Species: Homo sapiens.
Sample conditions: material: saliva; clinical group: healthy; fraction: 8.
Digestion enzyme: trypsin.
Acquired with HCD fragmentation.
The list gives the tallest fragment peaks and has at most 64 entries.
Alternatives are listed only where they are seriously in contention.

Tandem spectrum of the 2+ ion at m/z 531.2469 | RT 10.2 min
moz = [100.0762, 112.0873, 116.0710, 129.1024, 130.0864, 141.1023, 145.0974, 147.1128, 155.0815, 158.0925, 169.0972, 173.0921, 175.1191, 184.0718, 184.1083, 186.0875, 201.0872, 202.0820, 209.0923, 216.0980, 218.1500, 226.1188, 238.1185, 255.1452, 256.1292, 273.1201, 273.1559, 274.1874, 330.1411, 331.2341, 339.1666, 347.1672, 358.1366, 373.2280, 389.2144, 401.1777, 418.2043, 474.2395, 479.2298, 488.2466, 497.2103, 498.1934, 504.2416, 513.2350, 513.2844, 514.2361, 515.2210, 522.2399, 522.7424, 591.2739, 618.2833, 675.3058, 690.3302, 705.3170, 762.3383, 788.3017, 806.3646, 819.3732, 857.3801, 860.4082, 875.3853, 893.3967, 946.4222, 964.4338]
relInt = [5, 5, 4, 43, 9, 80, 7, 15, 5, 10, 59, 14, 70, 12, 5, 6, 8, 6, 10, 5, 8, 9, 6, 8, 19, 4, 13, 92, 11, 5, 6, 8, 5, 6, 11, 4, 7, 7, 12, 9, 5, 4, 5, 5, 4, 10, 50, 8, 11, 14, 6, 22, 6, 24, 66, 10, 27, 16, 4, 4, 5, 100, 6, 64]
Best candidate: PASTNSDDVR
Estimated confidence: 0.99
Close rivals: -
Molecular formula: C41H68N14O19; Calculated monoisotopic mass: 1060.4785 Da; Backbone bonds with an ion: 9 of 9; Protein: Glucose-6-phosphate 1-dehydrogenase (G6PD, P11413); Stretches of unproven order: none
Matched peaks: {"112.0873": "immonium R-17", "141.1023": "a2", "158.0925": "y1-17", "169.0972": "b2", "175.1191": "y1", "184.0718": "internal NS-18", "202.0820": "internal NS", "216.0980": "internal TN", "238.1185": "b3-18", "256.1292": "b3", "274.1874": "y2", "339.1666": "b4-18", "389.2144": "y3", "504.2416": "y4", "522.2399": "parent-18^2", "591.2739": "y5", "705.3170": "y6", "788.3017": "b8", "806.3646": "y7", "875.3853": "y8-18", "893.3967": "y8", "946.4222": "y9-18", "964.4338": "y9"}